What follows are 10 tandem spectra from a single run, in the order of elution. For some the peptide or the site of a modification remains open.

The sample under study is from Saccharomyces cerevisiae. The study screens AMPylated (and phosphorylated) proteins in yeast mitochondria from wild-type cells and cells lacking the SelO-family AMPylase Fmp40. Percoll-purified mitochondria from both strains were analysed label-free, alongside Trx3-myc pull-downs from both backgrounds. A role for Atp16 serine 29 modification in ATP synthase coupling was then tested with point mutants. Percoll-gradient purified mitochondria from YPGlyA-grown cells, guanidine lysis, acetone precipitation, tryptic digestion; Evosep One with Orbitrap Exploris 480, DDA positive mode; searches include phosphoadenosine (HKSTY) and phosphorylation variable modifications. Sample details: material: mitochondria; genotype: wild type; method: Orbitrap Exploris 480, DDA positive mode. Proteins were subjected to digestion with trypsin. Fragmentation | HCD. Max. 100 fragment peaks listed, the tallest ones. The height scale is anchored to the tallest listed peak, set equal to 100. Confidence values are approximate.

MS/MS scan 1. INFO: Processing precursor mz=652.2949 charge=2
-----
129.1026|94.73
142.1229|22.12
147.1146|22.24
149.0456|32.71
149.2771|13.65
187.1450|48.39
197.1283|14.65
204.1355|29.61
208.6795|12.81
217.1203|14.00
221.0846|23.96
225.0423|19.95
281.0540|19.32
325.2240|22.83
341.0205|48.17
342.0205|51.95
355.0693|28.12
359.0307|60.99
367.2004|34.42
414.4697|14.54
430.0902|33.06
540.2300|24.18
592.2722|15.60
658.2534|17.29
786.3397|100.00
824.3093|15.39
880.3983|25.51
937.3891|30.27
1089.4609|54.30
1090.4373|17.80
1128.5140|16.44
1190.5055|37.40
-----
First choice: ITSTDPNADYGK + a sodium ion in place of a proton (+21.982 Da) (site open)
Reliability: 0.90
Identified fragments: {"147.1146": "y1 +K", "204.1355": "y2 +G", "367.2004": "y3 +Y", "786.3397": "y7", "1089.4609": "y10 +STD", "1190.5055": "y11 +T", "937.3891": "b9", "129.1026": "y1-18", "197.1283": "b2-18", "187.1450": "a2"}

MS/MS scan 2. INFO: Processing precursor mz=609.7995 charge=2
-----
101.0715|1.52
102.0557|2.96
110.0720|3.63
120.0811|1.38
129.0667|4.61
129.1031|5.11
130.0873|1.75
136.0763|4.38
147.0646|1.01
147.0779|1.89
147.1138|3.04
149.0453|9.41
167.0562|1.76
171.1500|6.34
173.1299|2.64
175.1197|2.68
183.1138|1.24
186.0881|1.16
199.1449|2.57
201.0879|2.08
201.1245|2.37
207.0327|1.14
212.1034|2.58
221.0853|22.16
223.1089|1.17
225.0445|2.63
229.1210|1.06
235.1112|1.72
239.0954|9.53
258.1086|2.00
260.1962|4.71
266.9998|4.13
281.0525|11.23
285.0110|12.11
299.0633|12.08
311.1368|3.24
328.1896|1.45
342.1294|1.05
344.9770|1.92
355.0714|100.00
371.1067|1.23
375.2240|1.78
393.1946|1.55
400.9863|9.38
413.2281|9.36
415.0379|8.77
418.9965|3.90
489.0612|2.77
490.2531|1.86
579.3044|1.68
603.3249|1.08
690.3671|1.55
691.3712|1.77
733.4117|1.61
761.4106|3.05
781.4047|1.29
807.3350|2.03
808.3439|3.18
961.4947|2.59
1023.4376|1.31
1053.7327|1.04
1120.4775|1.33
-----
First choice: EQAEASIDN(+0.98)LK
Reliability: 0.90
Identified fragments: {"147.1138": "y1 +K", "260.1962": "y2 +L", "375.2240": "y3 +N(+0.98)", "490.2531": "y4 +D", "603.3249": "y5 +I", "690.3671": "y6 +S", "761.4106": "y7 +A", "961.4947": "y9 +AE", "258.1086": "b2 +EQ", "129.1031": "y1-18", "130.0873": "y1-17", "311.1368": "b3-18", "102.0557": "a1", "101.0715": "imm Q"}

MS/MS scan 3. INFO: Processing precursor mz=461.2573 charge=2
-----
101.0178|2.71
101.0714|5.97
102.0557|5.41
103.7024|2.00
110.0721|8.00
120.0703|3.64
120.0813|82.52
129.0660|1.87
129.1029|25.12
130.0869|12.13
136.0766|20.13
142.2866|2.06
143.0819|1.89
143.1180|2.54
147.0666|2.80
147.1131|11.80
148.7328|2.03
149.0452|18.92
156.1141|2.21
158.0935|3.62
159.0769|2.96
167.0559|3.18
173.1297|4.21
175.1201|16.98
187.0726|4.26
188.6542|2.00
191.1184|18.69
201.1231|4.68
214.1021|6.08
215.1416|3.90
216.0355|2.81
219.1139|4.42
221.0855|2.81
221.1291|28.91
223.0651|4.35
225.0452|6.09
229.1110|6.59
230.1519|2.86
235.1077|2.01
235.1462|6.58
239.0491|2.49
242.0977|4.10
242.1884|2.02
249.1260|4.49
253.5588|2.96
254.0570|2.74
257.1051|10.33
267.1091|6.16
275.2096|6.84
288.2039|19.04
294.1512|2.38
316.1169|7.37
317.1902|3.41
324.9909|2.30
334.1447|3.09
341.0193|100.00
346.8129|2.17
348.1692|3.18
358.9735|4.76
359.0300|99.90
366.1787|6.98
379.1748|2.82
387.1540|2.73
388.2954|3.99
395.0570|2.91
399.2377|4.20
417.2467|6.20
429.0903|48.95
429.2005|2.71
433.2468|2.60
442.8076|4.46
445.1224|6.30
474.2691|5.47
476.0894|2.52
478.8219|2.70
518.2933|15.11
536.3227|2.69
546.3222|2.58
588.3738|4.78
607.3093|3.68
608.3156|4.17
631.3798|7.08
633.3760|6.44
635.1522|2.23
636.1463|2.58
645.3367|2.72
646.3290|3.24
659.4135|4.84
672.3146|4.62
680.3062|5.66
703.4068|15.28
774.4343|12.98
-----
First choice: FADAELKK
Reliability: 0.75
Identified fragments: {"147.1131": "y1 +K", "275.2096": "y2 +K", "388.2954": "y3 +L", "588.3738": "y5 +AE", "703.4068": "y6 +D", "774.4343": "y7 +A", "219.1139": "b2 +FA", "334.1447": "b3 +D", "129.1029": "y1-18", "130.0869": "y1-17", "191.1184": "a2", "316.1169": "DAE internal", "387.1540": "ADAE internal", "429.2005": "DAEL internal", "102.0557": "imm E", "120.0813": "imm F"}

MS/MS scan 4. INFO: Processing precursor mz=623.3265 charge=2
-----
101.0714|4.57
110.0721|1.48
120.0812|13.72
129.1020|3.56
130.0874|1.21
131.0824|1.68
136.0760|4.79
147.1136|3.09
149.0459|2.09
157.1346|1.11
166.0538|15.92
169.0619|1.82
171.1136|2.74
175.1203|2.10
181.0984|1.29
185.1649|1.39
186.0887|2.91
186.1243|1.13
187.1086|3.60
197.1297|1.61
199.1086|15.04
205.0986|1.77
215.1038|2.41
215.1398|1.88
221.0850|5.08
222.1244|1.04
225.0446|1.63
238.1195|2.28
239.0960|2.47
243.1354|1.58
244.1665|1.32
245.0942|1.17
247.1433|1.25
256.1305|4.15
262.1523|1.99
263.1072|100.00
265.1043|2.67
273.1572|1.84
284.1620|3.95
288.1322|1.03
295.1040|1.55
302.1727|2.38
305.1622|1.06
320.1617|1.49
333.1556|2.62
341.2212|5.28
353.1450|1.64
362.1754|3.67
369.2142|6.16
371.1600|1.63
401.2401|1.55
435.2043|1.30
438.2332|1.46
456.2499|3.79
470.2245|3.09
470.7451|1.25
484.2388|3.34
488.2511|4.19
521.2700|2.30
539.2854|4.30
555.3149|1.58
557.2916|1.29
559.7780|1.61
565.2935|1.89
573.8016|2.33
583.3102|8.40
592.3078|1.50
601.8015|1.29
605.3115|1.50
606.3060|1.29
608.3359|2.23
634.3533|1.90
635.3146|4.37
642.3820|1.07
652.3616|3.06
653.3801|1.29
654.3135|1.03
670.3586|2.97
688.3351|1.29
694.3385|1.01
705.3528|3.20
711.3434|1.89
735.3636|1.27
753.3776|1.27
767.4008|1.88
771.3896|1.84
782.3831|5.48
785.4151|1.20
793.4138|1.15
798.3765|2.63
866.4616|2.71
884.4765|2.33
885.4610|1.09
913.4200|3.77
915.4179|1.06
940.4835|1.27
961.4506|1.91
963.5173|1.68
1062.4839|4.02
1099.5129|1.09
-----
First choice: VDPTGISTIVPM(+15.99)
Reliability: 0.99
Identified fragments: {"166.0538": "y1 +M(+15.99)", "263.1072": "y2 +P", "362.1754": "y3 +V", "215.1038": "b2 +VD", "470.2245": "b5 +PTG", "583.3102": "b6 +I", "771.3896": "b8 +ST", "884.4765": "b9 +I", "199.1086": "y2-64", "245.0942": "y2-18", "565.2935": "b6-18", "753.3776": "b8-18", "866.4616": "b9-18", "187.1086": "a2", "284.1620": "a3", "555.3149": "a6", "171.1136": "GI internal", "197.1297": "VP internal", "215.1398": "TI internal", "238.1195": "PTG-18 internal", "256.1305": "PTG internal", "302.1727": "IST internal", "369.2142": "PTGI internal", "371.1600": "DPTG internal", "401.2401": "STIV internal", "456.2499": "PTGIS internal", "557.2916": "PTGIST internal"}

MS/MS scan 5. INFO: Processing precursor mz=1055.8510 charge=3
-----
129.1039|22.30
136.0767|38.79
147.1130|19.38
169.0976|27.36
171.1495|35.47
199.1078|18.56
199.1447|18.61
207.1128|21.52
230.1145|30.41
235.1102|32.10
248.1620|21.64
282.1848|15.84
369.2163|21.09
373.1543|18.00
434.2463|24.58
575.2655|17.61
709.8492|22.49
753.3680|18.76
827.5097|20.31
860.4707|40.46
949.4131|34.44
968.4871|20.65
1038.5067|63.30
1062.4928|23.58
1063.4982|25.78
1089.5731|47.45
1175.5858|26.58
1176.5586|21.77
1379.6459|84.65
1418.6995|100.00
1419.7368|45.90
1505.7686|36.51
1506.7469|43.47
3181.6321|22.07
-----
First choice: YASYPEHTIIGM(+15.99)PALSPTMTQGNLAAWTK
Reliability: 0.90
Identified fragments: {"147.1130": "y1 +K", "248.1620": "y2 +T", "434.2463": "y3 +W", "860.4707": "y8", "1089.5731": "y10 +TQ", "1418.6995": "y13 +PTM", "709.8492": "y13^2", "1505.7686": "y14 +S", "753.3680": "y14^2", "235.1102": "b2 +YA", "949.4131": "b8", "1062.4928": "b9 +I", "1175.5858": "b10 +I", "1379.6459": "b12 +GM(+15.99)", "129.1039": "y1-18", "207.1128": "a2", "169.0976": "PA internal", "199.1078": "PT internal", "230.1145": "TQ internal", "282.1848": "PAL internal", "369.2163": "PALS internal", "373.1543": "GM(+15.99)PA internal", "136.0767": "imm Y", "1063.4982": "b9+i"}

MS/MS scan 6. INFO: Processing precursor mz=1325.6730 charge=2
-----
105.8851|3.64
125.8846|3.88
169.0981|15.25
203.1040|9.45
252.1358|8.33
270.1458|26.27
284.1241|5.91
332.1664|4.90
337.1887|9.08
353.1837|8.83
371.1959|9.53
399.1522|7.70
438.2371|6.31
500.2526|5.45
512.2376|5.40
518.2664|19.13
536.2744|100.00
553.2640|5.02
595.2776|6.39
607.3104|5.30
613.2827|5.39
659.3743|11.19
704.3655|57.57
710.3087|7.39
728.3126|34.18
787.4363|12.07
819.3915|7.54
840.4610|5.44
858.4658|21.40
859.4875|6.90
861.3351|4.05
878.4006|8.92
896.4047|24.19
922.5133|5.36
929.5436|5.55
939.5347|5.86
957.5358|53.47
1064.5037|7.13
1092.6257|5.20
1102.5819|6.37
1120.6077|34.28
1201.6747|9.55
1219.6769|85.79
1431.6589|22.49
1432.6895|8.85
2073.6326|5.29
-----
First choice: KGSVTSVQAVYVPADDLTDPAPATTF
Reliability: 0.90
Identified fragments: {"536.2744": "y5", "607.3104": "y6 +A", "704.3655": "y7 +P", "819.3915": "y8 +D", "1431.6589": "y14", "659.3743": "b7", "787.4363": "b8 +Q", "858.4658": "b9 +A", "957.5358": "b10 +V", "1120.6077": "b11 +Y", "1219.6769": "b12 +V", "518.2664": "y5-18", "169.0981": "b2-17", "840.4610": "b9-18", "939.5347": "b10-18", "1102.5819": "b11-18", "1201.6747": "b12-18", "929.5436": "a10", "203.1040": "TT internal", "252.1358": "PAT-18 internal", "270.1458": "PAT internal", "284.1241": "PAD internal", "337.1887": "PAPA internal", "371.1959": "PATT internal", "399.1522": "PADD internal", "438.2371": "PAPAT internal", "512.2376": "PADDL internal", "613.2827": "PADDLT internal"}

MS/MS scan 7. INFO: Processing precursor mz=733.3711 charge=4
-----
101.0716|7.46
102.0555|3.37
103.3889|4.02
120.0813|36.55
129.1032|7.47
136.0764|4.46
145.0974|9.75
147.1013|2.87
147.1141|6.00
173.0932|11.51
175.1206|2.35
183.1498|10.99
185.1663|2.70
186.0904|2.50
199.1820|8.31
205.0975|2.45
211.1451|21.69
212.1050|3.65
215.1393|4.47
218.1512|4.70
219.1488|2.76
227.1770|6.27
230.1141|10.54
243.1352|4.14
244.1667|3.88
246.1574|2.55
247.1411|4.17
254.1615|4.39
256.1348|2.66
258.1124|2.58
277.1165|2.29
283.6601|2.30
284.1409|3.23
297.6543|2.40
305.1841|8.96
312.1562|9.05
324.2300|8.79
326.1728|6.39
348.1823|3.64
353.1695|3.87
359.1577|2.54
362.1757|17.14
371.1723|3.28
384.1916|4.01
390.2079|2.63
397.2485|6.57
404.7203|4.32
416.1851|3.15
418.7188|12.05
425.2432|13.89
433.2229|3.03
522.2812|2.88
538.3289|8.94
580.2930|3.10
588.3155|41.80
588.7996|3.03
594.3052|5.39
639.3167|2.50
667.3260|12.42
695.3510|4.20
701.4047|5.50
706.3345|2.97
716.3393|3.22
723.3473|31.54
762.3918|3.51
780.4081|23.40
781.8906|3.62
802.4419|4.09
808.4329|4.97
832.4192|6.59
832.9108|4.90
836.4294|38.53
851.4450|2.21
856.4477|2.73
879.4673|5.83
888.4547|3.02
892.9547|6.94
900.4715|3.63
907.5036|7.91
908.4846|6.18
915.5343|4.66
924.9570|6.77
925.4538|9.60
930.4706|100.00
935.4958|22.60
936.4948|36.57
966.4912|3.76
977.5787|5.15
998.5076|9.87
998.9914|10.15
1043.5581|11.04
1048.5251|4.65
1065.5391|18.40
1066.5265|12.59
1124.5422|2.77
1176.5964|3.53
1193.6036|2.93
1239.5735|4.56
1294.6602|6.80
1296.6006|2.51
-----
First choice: PRPNEELVFGQTFTDHM(+15.99)LTIPWSAK
Reliability: 0.99
Identified fragments: {"147.1141": "y1 +K", "218.1512": "y2 +A", "305.1841": "y3 +S", "588.3155": "y5 +PW", "701.4047": "y6 +I", "802.4419": "y7 +T", "915.5343": "y8 +L", "781.8906": "y13^2", "832.4192": "y14^2 +T", "924.9570": "y16^2 +GQ", "254.1615": "b2 +PR", "594.3052": "b5 +PNE", "297.6543": "b5^2", "723.3473": "b6 +E", "362.1757": "b6^2", "836.4294": "b7 +L", "418.7188": "b7^2", "935.4958": "b8 +V", "129.1032": "y1-18", "892.9547": "y16-64^2", "353.1695": "b6-18^2", "1065.5391": "b9-17", "695.3510": "a6", "808.4329": "a7", "907.5036": "a8", "371.1723": "PWS internal", "101.0716": "imm Q", "102.0555": "imm E", "120.0813": "imm F", "925.4538": "y16^2+i"}

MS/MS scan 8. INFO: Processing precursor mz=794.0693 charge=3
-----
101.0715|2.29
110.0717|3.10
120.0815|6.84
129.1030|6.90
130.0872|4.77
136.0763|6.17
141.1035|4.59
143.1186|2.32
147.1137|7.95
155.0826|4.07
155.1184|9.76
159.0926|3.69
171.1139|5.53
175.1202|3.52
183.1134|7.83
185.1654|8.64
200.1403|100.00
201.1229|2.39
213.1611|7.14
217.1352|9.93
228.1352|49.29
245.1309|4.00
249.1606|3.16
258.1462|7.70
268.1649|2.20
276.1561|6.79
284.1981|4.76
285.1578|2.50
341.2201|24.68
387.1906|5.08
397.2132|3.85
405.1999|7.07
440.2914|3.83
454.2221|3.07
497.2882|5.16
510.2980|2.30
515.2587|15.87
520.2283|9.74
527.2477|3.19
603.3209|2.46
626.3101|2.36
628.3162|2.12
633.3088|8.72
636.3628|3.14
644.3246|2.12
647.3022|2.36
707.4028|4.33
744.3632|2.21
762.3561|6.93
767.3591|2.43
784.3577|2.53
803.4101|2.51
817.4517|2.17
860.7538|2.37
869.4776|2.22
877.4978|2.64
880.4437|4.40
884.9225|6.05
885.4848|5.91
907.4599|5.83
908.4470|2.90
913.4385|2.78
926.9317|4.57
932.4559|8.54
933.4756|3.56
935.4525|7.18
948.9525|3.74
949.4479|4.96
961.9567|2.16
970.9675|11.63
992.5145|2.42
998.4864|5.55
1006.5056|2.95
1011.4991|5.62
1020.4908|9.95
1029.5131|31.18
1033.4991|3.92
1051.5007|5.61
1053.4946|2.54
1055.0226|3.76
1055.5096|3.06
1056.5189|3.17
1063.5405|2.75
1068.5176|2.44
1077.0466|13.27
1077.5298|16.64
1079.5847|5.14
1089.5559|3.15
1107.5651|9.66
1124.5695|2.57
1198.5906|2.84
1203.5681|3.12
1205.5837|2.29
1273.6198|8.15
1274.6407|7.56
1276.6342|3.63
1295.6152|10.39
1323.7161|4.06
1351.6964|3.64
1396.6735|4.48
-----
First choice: NIIVATGSEVTPFPGIEIDEEK with a sodium ion in place of a proton (+21.982 Da) (unlocalised)
Reliability: 0.90
Identified fragments: {"147.1137": "y1 +K", "276.1561": "y2 +E", "405.1999": "y3 +E", "520.2283": "y4 +D", "633.3088": "y5 +I", "762.3561": "y6 +E", "932.4559": "y8 +GI", "1029.5131": "y9 +P", "515.2587": "y9^2", "1273.6198": "y11 +PF", "884.9225": "y16^2", "935.4525": "y17^2 +T", "970.9675": "y18^2 +A", "1020.4908": "y19^2 +V", "1077.0466": "y20^2 +I", "228.1352": "b2 +NI", "341.2201": "b3 +I", "440.2914": "b4 +V", "907.4599": "b9", "1006.5056": "b10 +V", "1107.5651": "b11 +T", "1351.6964": "b13 +PF", "129.1030": "y1-18", "130.0872": "y1-17", "258.1462": "y2-18", "387.1906": "y3-18", "1011.4991": "y9-18", "628.3162": "y11-18^2", "926.9317": "y17-17^2", "961.9567": "y18-18^2", "1068.5176": "y20-17^2", "1124.5695": "y21-18^2", "1089.5559": "b11-18", "200.1403": "a2", "143.1186": "VA-28 internal", "155.0826": "PG internal", "171.1139": "VA internal", "183.1134": "VT-18 internal", "185.1654": "IV-28 internal", "201.1229": "VT internal", "213.1611": "IV internal", "217.1352": "PF-28 internal", "245.1309": "PF internal", "268.1649": "PGI internal", "284.1981": "IVA internal", "397.2132": "PGIE internal", "510.2980": "PGIEI internal", "120.0815": "imm F"}

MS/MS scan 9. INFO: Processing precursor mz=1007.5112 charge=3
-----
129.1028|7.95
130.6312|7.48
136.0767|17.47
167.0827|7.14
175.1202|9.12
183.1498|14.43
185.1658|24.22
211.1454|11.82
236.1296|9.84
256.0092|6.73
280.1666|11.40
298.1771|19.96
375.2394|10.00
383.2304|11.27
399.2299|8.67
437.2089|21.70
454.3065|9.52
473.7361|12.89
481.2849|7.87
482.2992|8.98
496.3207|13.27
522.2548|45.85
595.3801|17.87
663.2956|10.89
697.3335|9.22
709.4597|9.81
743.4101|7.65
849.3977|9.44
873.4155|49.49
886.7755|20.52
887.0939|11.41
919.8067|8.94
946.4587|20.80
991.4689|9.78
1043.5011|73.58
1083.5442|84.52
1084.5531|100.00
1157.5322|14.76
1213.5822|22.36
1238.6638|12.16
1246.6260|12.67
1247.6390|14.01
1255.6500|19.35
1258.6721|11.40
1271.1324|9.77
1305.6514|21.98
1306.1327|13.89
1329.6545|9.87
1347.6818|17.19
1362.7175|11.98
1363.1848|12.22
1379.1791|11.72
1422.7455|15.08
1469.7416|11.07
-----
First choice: VPTIAIIDTDSEPSLVTYPIPGNDDSLR plus a sodium ion in place of a proton (+21.982 Da), site not determined
Reliability: 0.40
Identified fragments: {"175.1202": "y1 +R", "375.2394": "y3 +SL", "873.4155": "y8", "437.2089": "y8^2", "1083.5442": "y10 +PI", "1246.6260": "y11 +Y", "1347.6818": "y12 +T", "991.4689": "y18^2", "1213.5822": "y22^2", "1305.6514": "y24^2 +AI", "298.1771": "b3 +VPT", "482.2992": "b5 +IA", "595.3801": "b6 +I", "1329.6545": "y12-18", "280.1666": "b3-18", "454.3065": "a5", "383.2304": "PTIA internal", "136.0767": "imm Y", "1084.5531": "y10+i", "1247.6390": "y11+i"}

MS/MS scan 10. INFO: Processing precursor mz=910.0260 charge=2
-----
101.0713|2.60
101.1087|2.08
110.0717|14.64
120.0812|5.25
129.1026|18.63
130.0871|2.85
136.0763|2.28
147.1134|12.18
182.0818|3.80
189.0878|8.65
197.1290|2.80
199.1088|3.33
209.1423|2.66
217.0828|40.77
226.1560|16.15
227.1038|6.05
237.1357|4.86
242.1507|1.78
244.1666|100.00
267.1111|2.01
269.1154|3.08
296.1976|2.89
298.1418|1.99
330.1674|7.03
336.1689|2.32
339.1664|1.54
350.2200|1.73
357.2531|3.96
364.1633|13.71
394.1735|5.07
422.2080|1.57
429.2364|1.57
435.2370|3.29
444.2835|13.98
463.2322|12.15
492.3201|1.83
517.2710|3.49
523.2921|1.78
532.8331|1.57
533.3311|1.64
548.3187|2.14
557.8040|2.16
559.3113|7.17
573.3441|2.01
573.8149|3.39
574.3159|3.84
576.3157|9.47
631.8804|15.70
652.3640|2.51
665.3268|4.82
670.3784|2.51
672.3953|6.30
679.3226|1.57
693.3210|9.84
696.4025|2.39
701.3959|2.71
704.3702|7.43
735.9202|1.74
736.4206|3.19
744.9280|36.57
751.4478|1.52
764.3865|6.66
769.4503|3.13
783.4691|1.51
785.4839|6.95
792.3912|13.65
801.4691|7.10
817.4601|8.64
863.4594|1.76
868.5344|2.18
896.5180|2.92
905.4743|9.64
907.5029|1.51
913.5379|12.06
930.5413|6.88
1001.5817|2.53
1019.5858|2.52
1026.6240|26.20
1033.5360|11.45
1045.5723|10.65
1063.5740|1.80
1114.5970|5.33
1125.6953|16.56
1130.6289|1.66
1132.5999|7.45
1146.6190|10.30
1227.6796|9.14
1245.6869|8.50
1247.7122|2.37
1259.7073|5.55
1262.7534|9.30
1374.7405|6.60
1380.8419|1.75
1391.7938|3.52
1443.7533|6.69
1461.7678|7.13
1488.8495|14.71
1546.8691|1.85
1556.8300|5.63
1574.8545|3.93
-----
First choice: FTKPVPVVLTALGGLGSY
Reliability: 0.55
Identified fragments: {"182.0818": "y1 +Y", "269.1154": "y2 +S", "573.3441": "b5", "868.5344": "b8 +PVV", "1380.8419": "b14", "751.4478": "b7-18", "532.8331": "b10-18^2", "533.3311": "b10-17^2", "101.1087": "imm K", "120.0812": "imm F", "136.0763": "imm Y"}